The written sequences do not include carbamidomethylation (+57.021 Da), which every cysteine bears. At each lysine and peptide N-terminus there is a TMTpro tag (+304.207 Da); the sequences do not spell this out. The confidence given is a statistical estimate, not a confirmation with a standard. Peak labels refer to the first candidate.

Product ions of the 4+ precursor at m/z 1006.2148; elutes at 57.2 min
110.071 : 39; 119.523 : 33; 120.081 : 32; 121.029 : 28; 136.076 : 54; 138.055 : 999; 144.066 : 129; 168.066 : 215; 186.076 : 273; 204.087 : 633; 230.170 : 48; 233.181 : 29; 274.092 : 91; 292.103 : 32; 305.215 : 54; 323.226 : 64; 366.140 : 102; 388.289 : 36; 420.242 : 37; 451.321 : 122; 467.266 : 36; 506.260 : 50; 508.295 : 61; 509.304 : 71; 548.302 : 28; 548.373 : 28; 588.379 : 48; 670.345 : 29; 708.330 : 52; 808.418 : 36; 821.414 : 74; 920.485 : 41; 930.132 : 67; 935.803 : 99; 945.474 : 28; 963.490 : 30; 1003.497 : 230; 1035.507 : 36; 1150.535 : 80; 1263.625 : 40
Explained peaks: 451.321 is y1 | 588.379 is y2 | 420.242 is b1 | 548.302 is b2 | 708.330 is b3 | 821.414 is b4 | 920.485 is b5 | 1035.507 is b6 | 1150.535 is b7 | 1263.625 is b8 | 138.055 is HexNAc fragment oxonium | 144.066 is HexNAc fragment oxonium | 168.066 is HexNAc-2H2O oxonium | 186.076 is HexNAc-H2O oxonium | 204.087 is HexNAc oxonium | 366.140 is HexHexNAc oxonium | 935.803 is Y0(3+) | 1003.497 is Y1(3+) | 110.071 is imm(H) | 120.081 is imm(F) | 136.076 is imm(Y) | 305.215 is cleaved tag
Candidate: DQCIVDDITYNVNDTFHK plus an N-glycan near 1216 Da; its composition is open
Assignment confidence: 90%
Measured neutral mass: 4020.830 Da

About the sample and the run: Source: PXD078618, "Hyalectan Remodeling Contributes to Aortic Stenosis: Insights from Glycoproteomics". The sample was obtained from Homo sapiens. Conditions of this sample: material: aortic valve leaflet; extract: guanidine HCl extract, glycopeptide enriched (HILIC-Z); multiplexed groups: control valve, noncalcified and calcified regions of diseased valve, pooled reference. Protease for the digest: trypsin. Acquisition details: instrument Orbitrap Ascend, fragmentation HCD.